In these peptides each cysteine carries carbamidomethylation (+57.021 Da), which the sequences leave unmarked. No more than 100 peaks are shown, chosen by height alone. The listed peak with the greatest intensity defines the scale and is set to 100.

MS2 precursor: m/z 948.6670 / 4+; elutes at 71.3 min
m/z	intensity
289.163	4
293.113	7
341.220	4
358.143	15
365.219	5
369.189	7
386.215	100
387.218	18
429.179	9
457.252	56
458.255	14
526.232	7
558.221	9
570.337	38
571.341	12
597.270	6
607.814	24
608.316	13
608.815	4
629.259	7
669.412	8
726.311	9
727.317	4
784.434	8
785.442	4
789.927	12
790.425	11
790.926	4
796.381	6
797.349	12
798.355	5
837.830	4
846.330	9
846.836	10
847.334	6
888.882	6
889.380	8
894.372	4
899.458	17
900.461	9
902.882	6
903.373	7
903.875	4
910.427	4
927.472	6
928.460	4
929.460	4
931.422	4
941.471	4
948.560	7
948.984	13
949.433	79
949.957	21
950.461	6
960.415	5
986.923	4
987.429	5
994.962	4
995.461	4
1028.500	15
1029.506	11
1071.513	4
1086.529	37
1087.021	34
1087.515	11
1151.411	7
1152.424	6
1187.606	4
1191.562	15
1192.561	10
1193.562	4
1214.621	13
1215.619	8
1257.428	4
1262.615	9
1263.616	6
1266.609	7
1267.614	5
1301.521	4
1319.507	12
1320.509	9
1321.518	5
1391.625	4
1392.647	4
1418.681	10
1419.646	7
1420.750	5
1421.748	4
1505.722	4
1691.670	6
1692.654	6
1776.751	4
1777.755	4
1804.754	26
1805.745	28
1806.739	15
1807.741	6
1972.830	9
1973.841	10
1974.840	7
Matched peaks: 289.16 = y(3) | 293.11 = internal-YE | 358.14 = internal-PME | 369.19 = y(4)-NH3 | 386.22 = y(4) | 387.22 = y(4) M+1 | 429.18 = internal-APME | 457.25 = y(5) | 458.26 = y(5) M+1 | 526.23 = internal-PAPME | 558.22 = internal-PMEAE | 570.34 = y(6) | 571.34 = y(6) M+1 | 597.27 = internal-PAPMEA | 629.26 = internal-PMEAEA | 669.41 = y(7) | 784.43 = y(8) | 785.44 = y(8) M+1 | 796.38 = y(15)++ | 846.33 = b(17)++ | 846.84 = b(17)++ M+1 | 847.33 = b(17)++ M+2 | 899.46 = y(9) | 900.46 = y(9) M+1 | 902.88 = b(18)++ | 910.43 = y(17)++ | 986.92 = b(20)++ | 987.43 = b(20)++ M+1 | 1028.50 = y(10) | 1029.51 = y(10) M+1 | 1191.56 = y(11) | 1192.56 = y(11) M+1 | 1193.56 = y(11) M+2 | 1262.62 = y(12) | 1263.62 = y(12) M+1 | 1391.63 = y(13) | 1691.67 = b(17) | 1776.75 = a(18) | 1777.76 = a(18) M+1 | 1804.75 = b(18) | 1805.75 = b(18) M+1 | 1806.74 = b(18) M+2 | 1807.74 = b(18) M+3 | 1972.83 = b(20) | 1973.84 = b(20) M+1 | 1974.84 = b(20) M+2
Interpretation: LASYLSGCHGEDGGDDGLPAPMEAEAYEDDVLAPGGR
Conf.: 99%
Chemical formula: C159H239N43O61S2
Calculated monoisotopic mass: 3790.6363 Da
Matched intensity: 54%
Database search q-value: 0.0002
Taxon: Homo sapiens
Order not shown by the fragments: L1-G17, P19-A20, P21-M22, E23-A24, G35-R37

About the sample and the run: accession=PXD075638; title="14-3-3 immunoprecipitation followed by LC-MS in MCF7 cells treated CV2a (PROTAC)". The analysed material came from Homo sapiens. The study tests whether a molecular glue-based PROTAC (CV2a), linking a 14-3-3/ERα stabilizer to a VHL ligand, stabilizes the 14-3-3/ERα complex in cells. MCF7 cells were treated with vehicle (DMSO) or 10 µM CV2a for 6 or 24 h, and endogenous 14-3-3 was immunoprecipitated and its interactors were profiled by label-free LC-MS/MS. The sample: strain: MCF7; material: cells; extract: pan-14-3-3 immunoprecipitation. Proteins were subjected to digestion with trypsin. The instrument was Orbitrap Exploris 480, and the fragmentation method was HCD.